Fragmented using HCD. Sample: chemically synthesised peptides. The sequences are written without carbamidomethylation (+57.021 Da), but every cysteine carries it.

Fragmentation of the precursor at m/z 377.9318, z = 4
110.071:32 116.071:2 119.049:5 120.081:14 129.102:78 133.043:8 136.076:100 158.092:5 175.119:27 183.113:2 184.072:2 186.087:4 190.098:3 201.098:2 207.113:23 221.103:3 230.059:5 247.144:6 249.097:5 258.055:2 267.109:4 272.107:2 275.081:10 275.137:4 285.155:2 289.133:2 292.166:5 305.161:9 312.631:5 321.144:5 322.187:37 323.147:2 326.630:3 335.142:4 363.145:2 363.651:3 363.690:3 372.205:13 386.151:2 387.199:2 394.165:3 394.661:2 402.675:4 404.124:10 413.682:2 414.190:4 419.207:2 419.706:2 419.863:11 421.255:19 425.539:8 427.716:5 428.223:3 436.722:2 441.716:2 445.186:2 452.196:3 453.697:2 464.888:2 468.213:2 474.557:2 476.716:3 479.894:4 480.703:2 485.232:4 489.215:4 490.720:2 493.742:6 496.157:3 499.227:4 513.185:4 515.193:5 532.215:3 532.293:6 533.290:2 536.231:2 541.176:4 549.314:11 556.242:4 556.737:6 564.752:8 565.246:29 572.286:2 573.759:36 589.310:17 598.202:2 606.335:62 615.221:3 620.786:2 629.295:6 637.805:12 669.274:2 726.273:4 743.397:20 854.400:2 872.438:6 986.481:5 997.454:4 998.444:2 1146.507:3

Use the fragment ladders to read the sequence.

The 4+ precursor ion, m/z 377.9318, has neutral mass 1507.698 Da.

y-ion series, C-terminus onward, starting at 19.018 (water plus a proton):
y1 175.119: +156.101 = R
y2 322.187: +147.068 = F
y3 421.255: +99.068 = V
y4 549.314: +128.059 = Q
y5 606.335: +57.021 = G
y6 743.397: +137.062 = H
y7 872.438: +129.041 = E
y8 986.481: +114.043 = N
y9 1146.507: +160.026 = C(+57.02)
Step from the last y ion to MH+: 362.20 = an unread stretch

Partial sequence: <gap 362.20>CNEHGQVFR.

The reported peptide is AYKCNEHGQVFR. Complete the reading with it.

AYK accounts for the 362.20 gap (calc. 362.195).
Total: 1507.699 Da calculated, 1507.698 Da from the precursor.

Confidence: confident, 99%
Annotated peaks: immonium H at 110.07, immonium F at 120.08, immonium C(cam) at 133.04, immonium Y at 136.08, y1-NH3 at 158.09, y1 at 175.12, int GQ at 186.09, a2 at 207.11, int VF at 247.14, int EH-H2O at 249.10, int EH at 267.11, int CN at 275.08, int GQV at 285.16, int KC at 289.13, int YK at 292.17, y2-NH3 at 305.16, y2 at 322.19, int HGQ at 323.15, y6-NH3(2+) at 363.69, y6(2+) at 372.21, int CNE at 404.12, y3 at 421.26, y10(3+) at 425.54, y7-H2O(2+) at 427.72, y7(2+) at 436.72, b7(2+) at 452.20, y11(3+) at 479.89, b8(2+) at 480.70, y8-NH3(2+) at 485.23, y8(2+) at 493.74, int KCNE at 532.22, y4 at 549.31, y9-H2O(2+) at 564.75, y9-NH3(2+) at 565.25, y9(2+) at 573.76, y5-NH3 at 589.31, y5 at 606.34, y10-NH3(2+) at 629.30, y10(2+) at 637.81, y6 at 743.40, y7 at 872.44, y8 at 986.48, y9 at 1146.51